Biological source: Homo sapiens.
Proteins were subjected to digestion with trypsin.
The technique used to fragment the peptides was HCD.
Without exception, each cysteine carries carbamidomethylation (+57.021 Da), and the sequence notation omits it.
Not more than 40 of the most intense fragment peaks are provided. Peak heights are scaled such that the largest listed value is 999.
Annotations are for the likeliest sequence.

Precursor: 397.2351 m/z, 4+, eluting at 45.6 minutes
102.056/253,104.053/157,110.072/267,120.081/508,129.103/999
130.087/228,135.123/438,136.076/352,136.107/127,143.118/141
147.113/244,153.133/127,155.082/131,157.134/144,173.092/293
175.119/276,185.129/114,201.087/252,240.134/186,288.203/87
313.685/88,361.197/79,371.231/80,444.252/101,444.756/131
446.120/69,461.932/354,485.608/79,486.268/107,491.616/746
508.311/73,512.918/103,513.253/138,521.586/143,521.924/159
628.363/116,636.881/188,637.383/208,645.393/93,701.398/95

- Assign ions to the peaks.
  147.113: y1 +K, 645.393: y5, 508.311: y8²⁺ +IKE, 636.881: y10²⁺ +EK, 701.398: y11²⁺ +E, 491.616: y12³⁺ +A, 185.129: b2 +IA, 129.103: y1-H2O, 130.087: y1-NH3, 628.363: y5-NH3, 157.134: a2, 371.231: internal-EKI, 102.056: imm(E), 637.383: y10²⁺ isotope

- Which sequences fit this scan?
  IAEEKIKELEQKK
Match probability: 0.99

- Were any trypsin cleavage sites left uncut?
  No cut occurred after K5, K7 and K12, so the count is 3.